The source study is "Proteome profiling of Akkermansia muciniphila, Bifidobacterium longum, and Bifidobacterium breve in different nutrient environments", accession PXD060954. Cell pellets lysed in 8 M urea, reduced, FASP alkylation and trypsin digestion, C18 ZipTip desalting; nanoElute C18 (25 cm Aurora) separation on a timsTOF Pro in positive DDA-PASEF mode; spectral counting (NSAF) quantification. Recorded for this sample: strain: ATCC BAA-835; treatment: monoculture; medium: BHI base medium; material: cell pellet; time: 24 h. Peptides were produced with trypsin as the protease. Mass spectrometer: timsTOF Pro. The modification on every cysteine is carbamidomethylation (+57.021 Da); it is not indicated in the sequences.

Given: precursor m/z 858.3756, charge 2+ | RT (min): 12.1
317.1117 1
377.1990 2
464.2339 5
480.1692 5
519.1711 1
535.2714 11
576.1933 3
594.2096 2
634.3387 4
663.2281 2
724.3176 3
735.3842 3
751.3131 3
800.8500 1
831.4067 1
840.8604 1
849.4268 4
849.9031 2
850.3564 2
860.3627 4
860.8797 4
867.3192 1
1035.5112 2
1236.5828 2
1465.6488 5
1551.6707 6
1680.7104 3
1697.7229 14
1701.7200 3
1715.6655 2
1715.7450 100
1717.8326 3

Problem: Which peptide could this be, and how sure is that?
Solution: YSNDGGSWNTVASTEK, high

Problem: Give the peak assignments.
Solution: y3 = 377.1990, y4 = 464.2339, y5 = 535.2714, y6 = 634.3387, y7 = 735.3842, y8 = 849.4268, y9 = 1035.5112, y12 = 1236.5828, y14 = 1465.6488, b4 = 480.1692, b6 = 594.2096, b8 = 867.3192, y8-H2O = 831.4067, y14-H2O++ = 724.3176, b7-H2O = 663.2281, prec = 1715.7450

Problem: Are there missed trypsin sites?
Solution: None.

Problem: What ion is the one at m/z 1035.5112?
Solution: Peak at m/z 1035.5112, assigned y9: the last 9 residues (WNTVASTEK), charge 1+.

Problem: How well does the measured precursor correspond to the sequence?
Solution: We calculate m/z 858.3790, so the error is -4.0 ppm.

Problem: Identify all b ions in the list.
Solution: b4, b6 and b8.